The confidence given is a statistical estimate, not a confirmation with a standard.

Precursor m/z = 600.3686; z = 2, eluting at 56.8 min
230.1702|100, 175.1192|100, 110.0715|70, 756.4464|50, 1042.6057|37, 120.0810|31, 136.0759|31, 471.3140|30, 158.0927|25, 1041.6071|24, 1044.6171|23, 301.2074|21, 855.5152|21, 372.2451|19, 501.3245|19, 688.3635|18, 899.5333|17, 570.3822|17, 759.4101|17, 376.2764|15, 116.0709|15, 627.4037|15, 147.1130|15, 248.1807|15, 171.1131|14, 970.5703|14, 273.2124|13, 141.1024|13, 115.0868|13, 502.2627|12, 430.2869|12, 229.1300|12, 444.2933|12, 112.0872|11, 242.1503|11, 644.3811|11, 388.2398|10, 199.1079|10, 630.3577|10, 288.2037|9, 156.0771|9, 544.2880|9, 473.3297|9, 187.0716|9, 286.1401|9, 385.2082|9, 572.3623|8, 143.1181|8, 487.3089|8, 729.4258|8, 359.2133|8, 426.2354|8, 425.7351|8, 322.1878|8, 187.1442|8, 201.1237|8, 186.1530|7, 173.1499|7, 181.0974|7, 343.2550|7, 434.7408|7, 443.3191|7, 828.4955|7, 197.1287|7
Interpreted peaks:
y1: 175.1192
y4: 444.2933
y6: 630.3577
y7: 729.4258
y8: 828.4955
y9: 899.5333
b1: 301.2074
b2: 372.2451
b3: 471.3140
b4: 570.3822
b5: 627.4037
b6: 756.4464
b7: 855.5152
y1-NH3: 158.0927
y2-NH3: 229.1300
a1: 273.2124
a3: 443.3191
int. VGE: 286.1401
int. VVGE: 385.2082
R-NH3 immonium: 112.0872
tag ion: 230.1702
What it could be: {"[+229.1629]-AAVVGEVVAR": "99%"}
PTMs: a TMT 6/10/11-plex tag on the N-terminus; Bond coverage: 8 of 9; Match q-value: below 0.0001; Observed mass: 1198.723 Da

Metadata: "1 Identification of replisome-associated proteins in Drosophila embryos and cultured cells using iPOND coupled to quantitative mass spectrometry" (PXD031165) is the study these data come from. Source organism: Drosophila melanogaster. Recorded for this sample: extract: iPOND streptavidin pull-down of EdU-labelled nascent chromatin; multiplexed conditions: EdU pulse and thymidine chase replicates. Proteins were subjected to digestion with trypsin. Tandem mass spectra were obtained by HCD.